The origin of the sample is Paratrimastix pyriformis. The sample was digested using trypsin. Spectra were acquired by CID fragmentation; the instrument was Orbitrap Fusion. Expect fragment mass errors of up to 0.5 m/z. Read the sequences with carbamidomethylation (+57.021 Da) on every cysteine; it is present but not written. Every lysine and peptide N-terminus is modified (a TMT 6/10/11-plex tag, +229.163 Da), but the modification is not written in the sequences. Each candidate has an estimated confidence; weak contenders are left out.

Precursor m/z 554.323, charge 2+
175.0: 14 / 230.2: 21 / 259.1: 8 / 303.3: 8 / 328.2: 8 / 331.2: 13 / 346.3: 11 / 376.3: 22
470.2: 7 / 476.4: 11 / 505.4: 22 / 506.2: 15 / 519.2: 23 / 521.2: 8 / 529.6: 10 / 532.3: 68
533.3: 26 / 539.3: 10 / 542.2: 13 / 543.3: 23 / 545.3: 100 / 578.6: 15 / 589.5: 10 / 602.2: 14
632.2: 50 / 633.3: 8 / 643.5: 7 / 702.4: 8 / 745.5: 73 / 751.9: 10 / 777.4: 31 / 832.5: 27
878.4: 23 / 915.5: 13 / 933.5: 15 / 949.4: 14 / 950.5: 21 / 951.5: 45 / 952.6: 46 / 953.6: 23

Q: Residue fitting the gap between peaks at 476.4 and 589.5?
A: Spacing 113.1 -> leucine or isoleucine (L/I), residue mass 113.1.

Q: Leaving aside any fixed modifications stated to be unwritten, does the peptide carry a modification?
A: No, there is none to report.

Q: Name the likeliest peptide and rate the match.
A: TGMILSTR
P(correct): 0.99

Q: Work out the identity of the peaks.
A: 545.3: parent-H2O++, 745.5: b5, 632.2: b4, 777.4: y7, 832.5: b6, 519.2: b3, 933.5: b7, 175.0: y1, 915.5: b7-H2O, 331.2: b1, 476.4: y4, 589.5: y5, 702.4: y6-H2O, 633.3: b4 isotope, 303.3: a1, 259.1: y2-NH3

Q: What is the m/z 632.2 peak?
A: At m/z 632.2: b4, corresponding to the first 4 residues (TGMI), charge 1+.

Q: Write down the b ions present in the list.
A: b1, b3, b4, b5, b6 and b7.